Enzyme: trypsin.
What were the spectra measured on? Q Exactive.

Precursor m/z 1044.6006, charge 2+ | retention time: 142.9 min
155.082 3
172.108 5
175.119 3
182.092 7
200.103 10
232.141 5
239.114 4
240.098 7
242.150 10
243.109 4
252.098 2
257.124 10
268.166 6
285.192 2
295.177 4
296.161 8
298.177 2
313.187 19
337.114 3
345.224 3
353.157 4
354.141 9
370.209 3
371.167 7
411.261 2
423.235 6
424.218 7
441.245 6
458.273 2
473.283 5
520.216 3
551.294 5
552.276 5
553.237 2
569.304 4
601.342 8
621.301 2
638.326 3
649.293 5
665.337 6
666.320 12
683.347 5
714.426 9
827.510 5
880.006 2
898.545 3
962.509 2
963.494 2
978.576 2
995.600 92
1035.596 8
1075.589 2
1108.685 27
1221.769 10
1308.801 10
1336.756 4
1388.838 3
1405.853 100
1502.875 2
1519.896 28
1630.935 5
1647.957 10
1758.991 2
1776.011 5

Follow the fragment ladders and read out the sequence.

With a charge of 2+, the precursor at m/z 1044.6006 amounts to 2087.187 Da as a neutral molecule.

The y-ion series, read from the C-terminus, with a start of 19.018 (water plus a proton):
y1 175.119: +156.101 = R
y2 232.141: +57.022 = G
y3 345.224: +113.083 = L/I
y4 473.283: +128.059 = Q
y5 601.342: +128.059 = Q
y6 714.426: +113.084 = L/I
y7 827.510: +113.084 = L/I
y8 898.545: +71.035 = A
y9 995.600: +97.055 = P
y10 1108.685: +113.085 = L/I
y11 1221.769: +113.084 = L/I
y12 1308.801: +87.032 = S
y13 1405.853: +97.052 = P
y14 1519.896: +114.043 = N
y15 1647.957: +128.061 = Q
y16 1776.011: +128.054 = Q
Step from the final y ion to the whole peptide (MH+): 312.18 = tentatively R + R

The b series is read from the N-terminus and starts from a proton (1.007):
b2 200.103: +199.096 = a gap that could be A + Q
b3 313.187: +113.084 = L/I
b4 441.245: +128.058 = Q
b5 569.304: +128.059 = Q
b6 683.347: +114.043 = N

That gives <199.096>LQQNPSLLPALLQQLGR; these steps do not settle the rest. L = Leu or Ile.

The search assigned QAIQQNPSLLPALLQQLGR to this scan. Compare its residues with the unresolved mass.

199.096 Da is QA, whose residues add up to 199.096.
Peptide mass: 2087.185 Da (calculated).

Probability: 99%
Identified fragments: a2 at 172.108 | y1 at 175.119 | b2-H2O at 182.092 | b2 at 200.103 | y2 at 232.141 | internal-IQ at 242.150 | internal-QN at 243.109 | internal-QQ at 257.124 | a3 at 285.192 | b3-H2O at 295.177 | b3-NH3 at 296.161 | internal-PSL at 298.177 | b3 at 313.187 | y3 at 345.224 | internal-IQQ at 370.209 | internal-QQN at 371.167 | internal-PSLL at 411.261 | b4-H2O at 423.235 | b4-NH3 at 424.218 | b4 at 441.245 | y4 at 473.283 | b5-H2O at 551.294 | b5-NH3 at 552.276 | b5 at 569.304 | y5 at 601.342 | b6-H2O at 665.337 | b6-NH3 at 666.320 | b6 at 683.347 | y6 at 714.426 | y7 at 827.510 | y8 at 898.545 | b9-H2O at 962.509 | b9-NH3 at 963.494 | y9-NH3 at 978.576 | y9 at 995.600 | parent-H2O^2 at 1035.596 | b10-H2O at 1075.589 | y10 at 1108.685 | y11 at 1221.769 | y12 at 1308.801 | y13-NH3 at 1388.838 | y13 at 1405.853 | y14-NH3 at 1502.875 | y14 at 1519.896 | y15-NH3 at 1630.935 | y15 at 1647.957 | y16-NH3 at 1758.991 | y16 at 1776.011